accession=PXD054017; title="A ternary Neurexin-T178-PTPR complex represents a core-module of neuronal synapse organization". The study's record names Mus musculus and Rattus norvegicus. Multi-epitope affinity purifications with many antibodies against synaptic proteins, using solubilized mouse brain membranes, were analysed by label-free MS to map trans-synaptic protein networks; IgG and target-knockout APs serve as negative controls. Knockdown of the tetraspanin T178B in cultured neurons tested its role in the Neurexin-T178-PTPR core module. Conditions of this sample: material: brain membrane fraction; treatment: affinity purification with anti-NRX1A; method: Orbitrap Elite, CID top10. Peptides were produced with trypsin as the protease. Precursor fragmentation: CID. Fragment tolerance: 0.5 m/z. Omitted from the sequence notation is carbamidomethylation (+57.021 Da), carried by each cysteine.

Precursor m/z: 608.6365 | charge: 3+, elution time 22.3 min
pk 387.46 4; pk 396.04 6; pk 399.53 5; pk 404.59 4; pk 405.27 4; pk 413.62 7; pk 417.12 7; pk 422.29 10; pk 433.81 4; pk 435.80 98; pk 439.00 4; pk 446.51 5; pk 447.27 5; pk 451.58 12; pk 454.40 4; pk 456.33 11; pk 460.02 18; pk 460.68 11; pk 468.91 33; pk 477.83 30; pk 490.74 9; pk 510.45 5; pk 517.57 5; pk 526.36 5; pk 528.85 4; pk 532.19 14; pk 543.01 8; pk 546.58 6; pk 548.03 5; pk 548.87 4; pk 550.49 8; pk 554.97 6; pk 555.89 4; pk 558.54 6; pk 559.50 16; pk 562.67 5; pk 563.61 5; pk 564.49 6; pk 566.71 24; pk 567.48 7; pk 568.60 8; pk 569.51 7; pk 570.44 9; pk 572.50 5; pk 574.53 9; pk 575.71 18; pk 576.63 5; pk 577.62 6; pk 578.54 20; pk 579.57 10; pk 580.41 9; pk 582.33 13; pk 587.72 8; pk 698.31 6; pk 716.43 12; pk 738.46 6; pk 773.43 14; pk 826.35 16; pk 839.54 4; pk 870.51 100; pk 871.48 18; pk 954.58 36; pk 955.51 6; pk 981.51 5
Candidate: SSR[Deamidated]HTQGAQPGLADQAAK
How sure: 0.50
Alternatives: SSRHTQ[Deamidated]GAQPGLADQAAK (0.35); something else (0.15)
Precursor neutral mass: 1822.888 Da
Assignments, taking the likeliest candidate:
* 417.12 = y4+
* 532.19 = y5+
* 716.43 = y7+
* 773.43 = y8+
* 870.51 = y9+
* 435.80 = y9++
* 570.44 = b5+
* 826.35 = b8+
* 954.58 = b9+
* 477.83 = b9++
* 839.54 = b17++
* 871.48 = y9+ M+1
* 955.51 = b9+ M+1